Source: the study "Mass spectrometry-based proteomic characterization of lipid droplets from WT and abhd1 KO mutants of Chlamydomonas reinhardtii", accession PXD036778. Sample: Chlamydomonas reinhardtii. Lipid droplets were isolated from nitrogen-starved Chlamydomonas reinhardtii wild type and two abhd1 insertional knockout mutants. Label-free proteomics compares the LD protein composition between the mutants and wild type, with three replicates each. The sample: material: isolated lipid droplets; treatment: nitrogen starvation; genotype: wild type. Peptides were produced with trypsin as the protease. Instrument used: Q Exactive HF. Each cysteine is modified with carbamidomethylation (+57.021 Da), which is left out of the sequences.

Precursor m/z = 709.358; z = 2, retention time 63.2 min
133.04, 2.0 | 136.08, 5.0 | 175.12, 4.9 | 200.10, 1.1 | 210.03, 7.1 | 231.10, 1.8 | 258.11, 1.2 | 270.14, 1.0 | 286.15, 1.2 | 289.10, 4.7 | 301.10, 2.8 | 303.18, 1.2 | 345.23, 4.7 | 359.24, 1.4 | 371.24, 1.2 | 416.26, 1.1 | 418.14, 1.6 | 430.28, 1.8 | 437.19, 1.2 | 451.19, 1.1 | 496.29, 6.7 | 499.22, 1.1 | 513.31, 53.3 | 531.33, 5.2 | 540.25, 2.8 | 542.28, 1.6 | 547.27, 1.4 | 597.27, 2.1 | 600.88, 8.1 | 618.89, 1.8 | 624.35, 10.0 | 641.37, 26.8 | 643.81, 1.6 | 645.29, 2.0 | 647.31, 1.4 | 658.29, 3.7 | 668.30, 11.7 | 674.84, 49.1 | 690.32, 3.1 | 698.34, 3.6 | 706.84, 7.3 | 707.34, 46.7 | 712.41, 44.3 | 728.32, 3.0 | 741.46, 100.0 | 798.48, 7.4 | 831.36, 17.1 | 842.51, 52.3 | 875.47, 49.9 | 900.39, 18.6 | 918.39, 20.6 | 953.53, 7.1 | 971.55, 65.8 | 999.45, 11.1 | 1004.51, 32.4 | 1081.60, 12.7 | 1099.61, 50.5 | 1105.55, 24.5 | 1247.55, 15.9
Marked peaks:
175.12: y1 +R
359.24: y3 +AI
430.28: y4 +A
531.33: y5 +T
741.46: y7 +PL
371.24: y7(2+)
842.51: y8 +T
971.55: y9 +E
1099.61: y10 +Q
513.31: y5-H2O
953.53: y9-H2O
1081.60: y10-H2O
301.10: b3-H2O
231.10: int ET
258.11: int QE
289.10: int CQ
418.14: int CQE
133.04: imm(C(cam))
ID: GTCQETPLTAAIR
Assignment confidence: very high, 99%
Not ruled out: none
PTMs: only the fixed ones
Elemental formula: C58H100N18O21S
Matched intensity: 44%
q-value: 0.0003
Organism: Chlamydomonas reinhardtii
Neutral mass: 1416.701 Da
Residues whose order the peaks leave open: G1-C3, P7-L8, A11-I12